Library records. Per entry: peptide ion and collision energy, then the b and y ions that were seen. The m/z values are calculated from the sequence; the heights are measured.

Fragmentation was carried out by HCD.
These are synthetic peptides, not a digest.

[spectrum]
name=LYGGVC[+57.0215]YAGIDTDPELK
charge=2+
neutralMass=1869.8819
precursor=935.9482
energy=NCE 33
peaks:
[486.292, 999] <y4>
[987.499, 410] <y9>
[1058.536, 348] <y10>
[1221.600, 254] <y11>
[1381.630, 240] <y12>
[817.394, 205] <y7>
[260.197, 171] <y2>
[702.367, 160] <y6>
[147.113, 111] <y1>
[1594.742, 107] <y15>
[277.155, 104] <b2>
[391.198, 81] <b4>
[930.478, 72] <y8>
[601.319, 59] <y5>
[490.266, 41] <b5>
[1537.720, 37] <y14>
[334.176, 36] <b3>
[1480.699, 34] <y13>
[389.239, 30] <y3>

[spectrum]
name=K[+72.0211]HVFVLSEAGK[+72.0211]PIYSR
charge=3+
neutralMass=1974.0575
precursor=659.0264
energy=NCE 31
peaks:
[635.351, 999] <y5>
[175.119, 363] <y1>
[892.489, 270] <y7>
[796.472, 143] <b6>
[683.388, 141] <b5>
[318.179, 137] <y5++>
[425.214, 123] <y3>
[963.526, 115] <y8>
[442.255, 114] <b7++>
[584.319, 109] <b4>
[437.251, 103] <b3>
[338.182, 68] <b2>
[835.467, 66] <y6>
[262.151, 56] <y2>
[1140.605, 50] <b10>
[538.298, 39] <y4>
[1083.583, 34] <b9>
[1012.546, 24] <b8>
[1340.721, 20] <b11>
[482.267, 18] <y8++>
[213.111, 16] <y3++>
[1179.600, 7] <y10>
[1092.568, 5] <y9>

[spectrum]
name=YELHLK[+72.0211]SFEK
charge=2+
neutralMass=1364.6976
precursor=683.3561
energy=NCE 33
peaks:
[823.456, 999] <y6>
[293.113, 936] <b2>
[480.761, 789] <y7++>
[710.372, 726] <y5>
[960.515, 721] <y7>
[147.113, 670] <y1>
[537.303, 455] <y8++>
[510.256, 426] <y4>
[1073.599, 409] <y8>
[543.256, 386] <b4>
[276.155, 269] <y2>
[856.456, 261] <b6>
[656.340, 255] <b5>
[943.488, 218] <b7>
[423.224, 203] <y3>
[1090.557, 180] <b8>
[1219.599, 111] <b9>
[601.824, 88] <y9++>
[1202.642, 77] <y9>
[406.197, 44] <b3>
[472.248, 39] <b7++>
[428.732, 36] <b6++>